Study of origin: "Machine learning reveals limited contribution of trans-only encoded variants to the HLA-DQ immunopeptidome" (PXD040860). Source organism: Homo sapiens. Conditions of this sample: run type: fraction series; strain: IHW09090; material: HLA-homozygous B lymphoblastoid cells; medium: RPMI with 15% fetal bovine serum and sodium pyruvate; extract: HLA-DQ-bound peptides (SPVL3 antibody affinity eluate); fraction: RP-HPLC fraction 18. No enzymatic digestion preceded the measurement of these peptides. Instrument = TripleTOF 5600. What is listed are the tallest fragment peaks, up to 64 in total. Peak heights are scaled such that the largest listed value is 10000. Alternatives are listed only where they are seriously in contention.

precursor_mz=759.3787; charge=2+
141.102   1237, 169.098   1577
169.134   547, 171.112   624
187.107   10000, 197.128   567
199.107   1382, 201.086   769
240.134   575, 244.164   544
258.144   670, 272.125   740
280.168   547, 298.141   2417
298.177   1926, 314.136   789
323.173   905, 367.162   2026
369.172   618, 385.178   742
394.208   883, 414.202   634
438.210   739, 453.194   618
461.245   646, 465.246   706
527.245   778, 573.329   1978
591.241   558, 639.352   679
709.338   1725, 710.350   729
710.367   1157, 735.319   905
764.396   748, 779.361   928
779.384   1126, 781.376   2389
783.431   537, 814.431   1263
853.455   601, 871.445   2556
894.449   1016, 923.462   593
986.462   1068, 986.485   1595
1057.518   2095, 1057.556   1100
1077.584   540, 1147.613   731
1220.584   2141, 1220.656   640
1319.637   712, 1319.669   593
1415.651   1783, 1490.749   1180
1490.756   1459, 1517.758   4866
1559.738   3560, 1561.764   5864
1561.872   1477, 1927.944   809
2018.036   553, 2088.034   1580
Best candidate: TPVYADGPGSPESIK (99%)
PTMs: none; Theoretical neutral mass: 1516.7409 Da; Mass error: +1.3 ppm; Intensity explained: 27%; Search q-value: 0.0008; Observed mass: 1516.743 Da
Assignments:
171.112 a2
199.107 b2
280.168 b3-H2O
298.177 b3
314.136 SPE internal
461.245 b4
573.329 y5
814.431 y8
853.455 y9-H2O
871.445 y9
986.485 y10
1057.518 y11
1220.584 y12
1319.637 y13
1517.758 parent